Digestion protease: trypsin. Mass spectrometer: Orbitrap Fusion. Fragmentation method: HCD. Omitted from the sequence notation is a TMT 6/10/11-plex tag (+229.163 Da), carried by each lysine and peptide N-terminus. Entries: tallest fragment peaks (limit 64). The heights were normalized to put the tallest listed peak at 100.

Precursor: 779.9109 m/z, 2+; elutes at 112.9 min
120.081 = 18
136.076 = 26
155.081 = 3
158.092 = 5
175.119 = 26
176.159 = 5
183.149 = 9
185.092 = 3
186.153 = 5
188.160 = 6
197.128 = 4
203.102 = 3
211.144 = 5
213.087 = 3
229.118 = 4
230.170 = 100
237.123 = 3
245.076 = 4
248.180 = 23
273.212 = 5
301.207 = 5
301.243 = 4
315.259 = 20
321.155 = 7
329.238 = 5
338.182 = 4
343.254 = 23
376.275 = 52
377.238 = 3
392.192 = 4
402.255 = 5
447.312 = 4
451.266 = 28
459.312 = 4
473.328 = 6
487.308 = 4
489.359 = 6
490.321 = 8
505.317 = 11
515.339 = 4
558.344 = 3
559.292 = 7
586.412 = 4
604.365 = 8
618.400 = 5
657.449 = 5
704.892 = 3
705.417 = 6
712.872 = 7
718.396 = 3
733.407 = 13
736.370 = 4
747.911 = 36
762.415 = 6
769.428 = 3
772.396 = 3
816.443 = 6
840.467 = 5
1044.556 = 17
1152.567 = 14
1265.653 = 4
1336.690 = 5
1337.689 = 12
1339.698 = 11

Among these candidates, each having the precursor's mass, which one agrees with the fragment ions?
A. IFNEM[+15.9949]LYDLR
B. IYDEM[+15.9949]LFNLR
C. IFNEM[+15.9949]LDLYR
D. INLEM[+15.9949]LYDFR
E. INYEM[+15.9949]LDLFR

C
Matched b and y ion counts: 5 for A, 2 for B, 7 for C, 2 for D and 2 for E.

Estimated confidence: 99%
Peaks accounted for:
imm. F: 120.081
imm. Y: 136.076
y1-NH3: 158.092
y1: 175.119
tag ion: 230.170
a1: 315.259
y2-NH3: 321.155
y2: 338.182
b1: 343.254
y3: 451.266
b2: 490.321
b3: 604.365
b4: 733.407
precursor-CH4SO++: 747.911
y6-CH4SO: 762.415
b5-CH4SO: 816.443
b7-CH4SO: 1044.556
y9-CH4SO: 1152.567